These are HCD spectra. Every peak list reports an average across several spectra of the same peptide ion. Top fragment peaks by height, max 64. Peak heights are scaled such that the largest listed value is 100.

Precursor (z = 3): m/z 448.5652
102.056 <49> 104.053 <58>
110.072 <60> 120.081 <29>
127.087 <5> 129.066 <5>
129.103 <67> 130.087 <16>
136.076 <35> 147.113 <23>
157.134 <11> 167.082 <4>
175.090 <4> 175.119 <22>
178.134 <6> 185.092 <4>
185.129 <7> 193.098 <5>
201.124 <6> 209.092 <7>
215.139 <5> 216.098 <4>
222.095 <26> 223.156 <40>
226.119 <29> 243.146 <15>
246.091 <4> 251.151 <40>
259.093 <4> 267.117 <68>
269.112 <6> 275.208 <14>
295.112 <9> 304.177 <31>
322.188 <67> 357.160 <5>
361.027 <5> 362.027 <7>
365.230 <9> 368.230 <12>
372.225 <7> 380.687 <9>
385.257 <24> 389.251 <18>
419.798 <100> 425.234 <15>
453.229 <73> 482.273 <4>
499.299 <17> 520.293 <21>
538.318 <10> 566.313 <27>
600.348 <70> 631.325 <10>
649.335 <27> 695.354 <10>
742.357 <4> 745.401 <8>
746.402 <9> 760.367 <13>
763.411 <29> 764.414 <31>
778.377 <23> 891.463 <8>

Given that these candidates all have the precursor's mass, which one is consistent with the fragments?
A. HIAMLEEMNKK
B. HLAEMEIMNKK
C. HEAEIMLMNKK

Answer: A

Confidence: 99%
Labelled peaks: b4 = 453.229 | b3 = 322.188 | y1-H2O = 129.103 | imm H = 110.072 | imm M = 104.053 | imm E = 102.056 | a2 = 223.156 | b2 = 251.151 | b3-H2O = 304.177 | b5 = 566.313 | y5 = 649.335 | y1 = 147.113 | y6 = 778.377 | y4 = 520.293 | y3 = 389.251 | y1-NH3 = 130.087 | a4 = 425.234 | internal-NK = 243.146 | y2 = 275.208 | y6-H2O = 760.367 | internal-IA-CO = 157.134 | a5 = 538.318 | y5-H2O = 631.325 | b6 = 695.354 | y6-H2O(2+) = 380.687 | y7 = 891.463 | internal-IA = 185.129 | y3-NH3 = 372.225 | internal-MN = 246.091 | internal-EE = 259.093